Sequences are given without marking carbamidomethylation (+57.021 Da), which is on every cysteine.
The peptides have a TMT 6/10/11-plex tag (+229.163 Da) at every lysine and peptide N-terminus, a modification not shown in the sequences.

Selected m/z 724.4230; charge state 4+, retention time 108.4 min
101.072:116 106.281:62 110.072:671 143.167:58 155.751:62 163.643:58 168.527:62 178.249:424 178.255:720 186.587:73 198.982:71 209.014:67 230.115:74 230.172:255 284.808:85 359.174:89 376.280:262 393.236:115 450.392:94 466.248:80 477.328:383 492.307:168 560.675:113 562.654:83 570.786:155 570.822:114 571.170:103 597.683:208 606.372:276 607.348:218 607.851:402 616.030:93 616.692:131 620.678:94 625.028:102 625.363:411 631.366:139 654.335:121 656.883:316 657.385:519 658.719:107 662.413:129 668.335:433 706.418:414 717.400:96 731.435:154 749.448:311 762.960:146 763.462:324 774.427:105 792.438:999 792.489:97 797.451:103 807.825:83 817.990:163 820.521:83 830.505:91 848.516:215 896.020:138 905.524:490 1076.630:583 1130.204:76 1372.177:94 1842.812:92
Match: YVLGSVLDHVVLHQTVIGEETK (0.99)
Calculated mass: 2893.6319 Da
Precursor error: +10.7 ppm
Cleavages seen: 15 of 21
Source protein: tryptophan synthase (Dhaf_0861, B8FX38)
Protein's organism: Desulfitobacterium hafniense
Measured neutral mass: 2893.663 Da
Ion assignments:
101.072,Q immonium
110.072,H immonium
230.115,QT internal
230.172,whole tag
376.280,y1
393.236,b1
466.248,HQTV internal
477.328,y2
492.307,b2
606.372,y3
607.348,b9(2+)
656.883,b10(2+)
662.413,b4
706.418,b11(2+)
717.400,y4-H2O
731.435,b5-H2O
749.448,b5
762.960,b12(2+)
774.427,y5-H2O
792.438,y5
820.521,a6
830.505,b6-H2O
848.516,b6
905.524,y6
1076.630,b8

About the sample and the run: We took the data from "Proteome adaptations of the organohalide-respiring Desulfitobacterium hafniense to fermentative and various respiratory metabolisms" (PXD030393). The sample derives from Desulfitobacterium hafniense DCB-2. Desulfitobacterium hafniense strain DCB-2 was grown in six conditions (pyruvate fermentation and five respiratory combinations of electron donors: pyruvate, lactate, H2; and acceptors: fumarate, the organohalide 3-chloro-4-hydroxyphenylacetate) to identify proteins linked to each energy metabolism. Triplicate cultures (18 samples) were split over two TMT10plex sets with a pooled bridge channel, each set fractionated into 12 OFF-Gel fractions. Recorded for this sample: strain: DCB-2; material: cells; extract: OFF-Gel peptide fraction; fraction: 05. Proteolysis: trypsin. These are HCD spectra acquired on Orbitrap Fusion Lumos.